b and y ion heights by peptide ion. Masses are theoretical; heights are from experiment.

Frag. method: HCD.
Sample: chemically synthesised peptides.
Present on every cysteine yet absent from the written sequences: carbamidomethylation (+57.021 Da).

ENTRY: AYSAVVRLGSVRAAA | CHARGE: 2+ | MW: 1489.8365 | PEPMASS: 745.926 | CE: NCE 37
#ProductMz	abundance	Ion
161.092	80	y2
232.129	20	y3
235.108	340	b2
322.140	290	b3
388.230	40	y4
393.177	150	b4
450.772	40	y9++
487.299	40	y5
492.245	110	b5
500.307	20	y10++
549.841	40	y11++
574.331	40	y6
585.359	50	y12++
591.314	20	b6
628.875	50	y13++
630.365	330	b12++
631.352	230	y7
665.883	40	b13++
701.402	110	b14++
710.407	1000	y14++
744.436	280	y8
747.415	90	b7
860.499	20	b8
900.537	20	y9
917.520	20	b9
999.606	20	y10
1004.552	50	b10
1103.621	50	b11

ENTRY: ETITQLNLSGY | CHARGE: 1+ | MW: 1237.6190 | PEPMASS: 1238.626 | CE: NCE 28
#ProductMz	abundance	Ion
182.081	32	y1
231.098	85	b2
239.103	21	y2
326.135	106	y3
344.182	234	b3
439.219	117	y4
445.229	234	b4
573.288	670	b5
666.346	330	y6
686.372	830	b6
794.404	170	y7
800.415	500	b7
913.499	1000	b8
1000.531	192	b9
1008.536	21	y9
1057.552	53	b10

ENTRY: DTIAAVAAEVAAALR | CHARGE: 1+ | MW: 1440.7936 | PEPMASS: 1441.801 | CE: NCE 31
#ProductMz	abundance	Ion
175.119	710	y1
401.203	70	b4
430.277	90	y4
472.240	190	b5
501.314	80	y5
571.309	190	b6
600.383	290	y6
642.346	220	b7
713.383	180	b8
842.425	250	b9
1012.531	80	b11
1083.568	80	b12
1154.605	130	b13
1326.774	1000	y14

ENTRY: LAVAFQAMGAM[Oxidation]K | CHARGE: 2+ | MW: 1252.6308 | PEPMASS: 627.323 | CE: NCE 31
#ProductMz	abundance	Ion
147.113	80	y1
185.128	1000	b2
284.197	480	b3
294.148	140	y2
355.234	160	b4
365.185	70	y3
376.675	30	y7++
422.207	340	y4
450.209	130	y8++
485.728	10	y9++
502.302	10	b5
535.262	40	y10++
553.247	250	y5
624.284	480	y6
701.398	10	b7
752.343	360	y7
899.411	670	y8
970.448	720	y9
1069.517	270	y10
1140.554	80	y11